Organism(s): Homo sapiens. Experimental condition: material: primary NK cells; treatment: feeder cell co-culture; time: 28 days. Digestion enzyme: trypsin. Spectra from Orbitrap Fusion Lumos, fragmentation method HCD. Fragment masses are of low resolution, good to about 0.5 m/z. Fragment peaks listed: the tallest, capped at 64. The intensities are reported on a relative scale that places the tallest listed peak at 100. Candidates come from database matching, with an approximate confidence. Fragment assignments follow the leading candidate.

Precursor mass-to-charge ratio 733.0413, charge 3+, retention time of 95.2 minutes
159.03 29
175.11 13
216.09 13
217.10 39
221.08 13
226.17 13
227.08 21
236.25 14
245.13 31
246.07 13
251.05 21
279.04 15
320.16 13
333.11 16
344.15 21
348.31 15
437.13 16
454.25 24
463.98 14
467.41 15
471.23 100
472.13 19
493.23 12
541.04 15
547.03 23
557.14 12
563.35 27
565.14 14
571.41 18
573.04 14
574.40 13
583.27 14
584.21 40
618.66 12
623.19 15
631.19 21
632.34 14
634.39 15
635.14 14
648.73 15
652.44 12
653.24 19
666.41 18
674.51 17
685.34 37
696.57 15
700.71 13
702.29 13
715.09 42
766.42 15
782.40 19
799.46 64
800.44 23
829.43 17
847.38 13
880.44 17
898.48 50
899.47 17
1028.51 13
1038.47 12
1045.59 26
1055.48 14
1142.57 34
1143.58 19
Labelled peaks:
- y1, 175.11
- y4, 471.23
- y4^2, 236.25
- y5, 584.21
- y6, 685.34
- y7, 799.46
- y8, 898.48
- y9, 1045.59
- y10, 1142.57
- b2, 221.08
- b3, 320.16
- b7, 829.43
- b9, 1055.48
- y4-NH3, 454.25
- y7-NH3, 782.40
- y8-H2O, 880.44
- y9-NH3, 1028.51
- y4 M+1, 472.13
- y7 M+1, 800.44
- y8 M+1, 899.47
- y10 M+1, 1143.58
Best match: YGVQSFFPEPFVNTLPQAR
Confidence: 99%
Mods: none
Explained intensity: 44%
Cleavages seen: 11 of 18
Taxon: Homo sapiens
Residues whose order the peaks leave open: Y1-G2, Q4-F7, P8-E9, P16-A18